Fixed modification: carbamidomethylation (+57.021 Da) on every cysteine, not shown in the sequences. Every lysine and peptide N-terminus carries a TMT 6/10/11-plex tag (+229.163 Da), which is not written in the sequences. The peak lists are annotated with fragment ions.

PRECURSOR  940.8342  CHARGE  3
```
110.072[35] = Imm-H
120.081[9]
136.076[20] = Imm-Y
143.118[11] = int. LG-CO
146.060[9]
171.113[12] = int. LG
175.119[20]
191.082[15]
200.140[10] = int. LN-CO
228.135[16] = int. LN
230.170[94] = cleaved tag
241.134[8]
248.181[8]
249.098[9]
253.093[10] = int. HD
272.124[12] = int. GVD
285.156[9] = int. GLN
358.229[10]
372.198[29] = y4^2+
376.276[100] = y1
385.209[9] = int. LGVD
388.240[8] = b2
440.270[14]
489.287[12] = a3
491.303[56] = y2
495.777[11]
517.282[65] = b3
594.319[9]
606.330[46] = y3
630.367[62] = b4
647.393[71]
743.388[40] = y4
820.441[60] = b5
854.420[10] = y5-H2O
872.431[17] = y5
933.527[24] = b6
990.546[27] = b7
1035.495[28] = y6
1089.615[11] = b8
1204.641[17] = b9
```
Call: GTELW(kyn)LGVDALGLNIYEHDDK [90%]
Chemical formula: C121[13C]8H200N28[15N]2O40; Calculated monoisotopic mass: 2819.4747 Da; Cleavages seen: 14 of 20; Protein's organism: Mus musculus; Observed mass: 2819.481 Da; Order not shown by the fragments: G1-T2, A10-I15

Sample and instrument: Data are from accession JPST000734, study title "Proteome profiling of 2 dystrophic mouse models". The biological material was derived from Mus musculus. Sample details: strain: C57BL/6 background; material: tibialis anterior muscle; health: mixed: healthy and Duchenne muscular dystrophy models; time: 80 weeks of age; multiplexed genotypes: wild type, mdx, mdx52 (3 mice each); fraction: IEF fraction 22. Proteins were digested with trypsin. Measured on Q Exactive (HCD).